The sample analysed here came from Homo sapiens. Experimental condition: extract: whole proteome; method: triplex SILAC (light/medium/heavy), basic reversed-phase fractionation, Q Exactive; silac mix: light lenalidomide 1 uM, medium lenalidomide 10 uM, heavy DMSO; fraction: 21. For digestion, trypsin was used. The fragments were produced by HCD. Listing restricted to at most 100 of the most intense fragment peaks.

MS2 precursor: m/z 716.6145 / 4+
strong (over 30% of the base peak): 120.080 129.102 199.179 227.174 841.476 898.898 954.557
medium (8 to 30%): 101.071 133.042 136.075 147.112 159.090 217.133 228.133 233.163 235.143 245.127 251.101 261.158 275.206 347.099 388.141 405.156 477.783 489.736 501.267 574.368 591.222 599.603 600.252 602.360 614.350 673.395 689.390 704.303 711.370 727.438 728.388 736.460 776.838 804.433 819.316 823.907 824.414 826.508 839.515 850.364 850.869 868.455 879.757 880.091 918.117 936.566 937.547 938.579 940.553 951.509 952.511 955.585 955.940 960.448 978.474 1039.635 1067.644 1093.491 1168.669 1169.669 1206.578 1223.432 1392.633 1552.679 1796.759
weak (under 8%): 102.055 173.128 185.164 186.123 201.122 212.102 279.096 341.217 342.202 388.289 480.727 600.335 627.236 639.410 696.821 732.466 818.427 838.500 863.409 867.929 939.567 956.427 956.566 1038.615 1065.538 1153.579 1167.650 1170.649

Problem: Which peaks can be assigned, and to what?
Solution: y1 (147.112), y2 (275.206), y3 (388.289), y4 (574.368), y5 (689.390), y6 (818.427), y7 (978.474), y7²⁺ (489.736), y8 (1093.491), y9 (1206.578), y11 (1392.633), y11²⁺ (696.821), y12 (1552.679), y12²⁺ (776.838), y13²⁺ (850.364), y14²⁺ (898.898), y14³⁺ (599.603), y22³⁺ (879.757), b2 (227.174), b3 (342.202), b6 (614.350), b7 (727.438), b8 (826.508), b9 (954.557), b9²⁺ (477.783), b10 (1067.644), y1-H2O (129.102), y7-H2O (960.448), y7-H2O²⁺ (480.727), a2 (199.179), int. GK (186.123), int. PF-CO (217.133), int. VQ (228.133), int. PF (245.127), int. IVQ (341.217), int. C[+57.0215]GE (347.099), int. PFC[+57.0215] (405.156), int. PFC[+57.0215]GE (591.222), int. PFC[+57.0215]GEI (704.303), immonium Q (101.071), immonium E (102.055), immonium F (120.080), immonium C(cam) (133.042), immonium W (159.090), y13²⁺+i (850.869), y22³⁺+i (880.091)

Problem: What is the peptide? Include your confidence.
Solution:
#1 ILDSGKIVQIPFC[+57.0215]GEIDC[+57.0215]EDWIKK, 99%

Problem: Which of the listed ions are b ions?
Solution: b2, b3, b6, b7, b8, b9 and b10.

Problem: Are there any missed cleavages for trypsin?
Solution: The enzyme failed to cut after K6 and K23, giving a count of 2.

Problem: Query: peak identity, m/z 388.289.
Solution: What appears at m/z 388.289 is y3, namely the last 3 residues (IKK), charge 1+.

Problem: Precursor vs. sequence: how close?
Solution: Calculation gives m/z 716.6147, hence an error of -0.2 ppm.